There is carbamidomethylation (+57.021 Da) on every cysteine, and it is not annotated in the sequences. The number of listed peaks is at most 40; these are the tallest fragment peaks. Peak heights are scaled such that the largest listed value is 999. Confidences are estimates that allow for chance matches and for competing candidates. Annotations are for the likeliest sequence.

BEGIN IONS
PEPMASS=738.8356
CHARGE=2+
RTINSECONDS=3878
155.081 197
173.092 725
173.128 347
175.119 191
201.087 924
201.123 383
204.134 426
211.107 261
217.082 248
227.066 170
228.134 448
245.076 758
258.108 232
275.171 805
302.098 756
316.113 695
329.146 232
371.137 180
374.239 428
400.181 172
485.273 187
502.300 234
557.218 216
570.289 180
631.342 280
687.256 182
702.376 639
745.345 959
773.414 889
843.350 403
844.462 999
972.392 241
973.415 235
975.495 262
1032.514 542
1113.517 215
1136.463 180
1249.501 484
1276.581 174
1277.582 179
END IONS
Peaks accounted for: 204.134 -> y2; 275.171 -> y3; 374.239 -> y4; 502.300 -> y5; 631.342 -> y6; 702.376 -> y7; 773.414 -> y8; 975.495 -> y10; 1032.514 -> y11; 1276.581 -> y13; 201.087 -> b2; 316.113 -> b3; 485.273 -> y5-NH3; 173.092 -> a2; 217.082 -> internal-ED-CO; 227.066 -> internal-ED-H2O; 228.134 -> internal-QV; 245.076 -> internal-ED; 258.108 -> internal-EQ; 302.098 -> internal-DEG; 329.146 -> internal-AEQ; 400.181 -> internal-AAEQ; 1277.582 -> y13 iso1
Interpretation: AEDEGMAAAEQVAGK
Chance of being right: 99%
Modifications: none
Chemical formula: C59H97N17O25S
Calculated mass: 1475.6562 Da
Taxon: Ruegeria pomeroyi
Observed mass: 1475.657 Da

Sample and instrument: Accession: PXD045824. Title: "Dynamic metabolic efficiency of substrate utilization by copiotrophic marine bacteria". Species in the dataset: Alteromonas macleodii and Ruegeria pomeroyi DSS-3. Sample details: strain: DSS-3; material: cells; medium: acetate. Enzyme: trypsin. Acquisition was done on Orbitrap Fusion.